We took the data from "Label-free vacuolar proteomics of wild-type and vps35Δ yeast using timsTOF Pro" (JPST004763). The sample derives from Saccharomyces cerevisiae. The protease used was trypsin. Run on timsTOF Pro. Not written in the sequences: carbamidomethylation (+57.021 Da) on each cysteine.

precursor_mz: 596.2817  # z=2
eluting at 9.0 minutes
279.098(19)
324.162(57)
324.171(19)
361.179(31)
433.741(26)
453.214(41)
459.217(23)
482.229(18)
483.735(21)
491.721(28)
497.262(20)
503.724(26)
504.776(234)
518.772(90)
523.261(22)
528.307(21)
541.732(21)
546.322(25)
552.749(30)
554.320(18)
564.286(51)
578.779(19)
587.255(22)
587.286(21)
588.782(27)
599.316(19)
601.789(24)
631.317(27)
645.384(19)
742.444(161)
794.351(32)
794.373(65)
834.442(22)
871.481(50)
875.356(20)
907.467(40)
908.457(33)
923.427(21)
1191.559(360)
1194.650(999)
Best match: M(+15.99)HIYDVGGQR
Confidence: 0.90
Modified residues: oxidation on M1
Molecular formula: C50H78N16O16S
Theoretical neutral mass: 1190.5502 Da
Mass error: -1.2 ppm
Share of listed intensity explained: 20%
Bond coverage: 3 of 9
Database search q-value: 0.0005
Protein: Guanine nucleotide-binding protein alpha-2 subunit (GPA2, P10823)
Protein positions: 292-301
Order not fixed by the main ion series: M1-H2, D5-R10
What each peak is: 564.286 (p-CH4SO^2), 587.286 (p-H2O^2), 631.317 (y6), 794.373 (y7), 907.467 (y8), 1191.559 (p)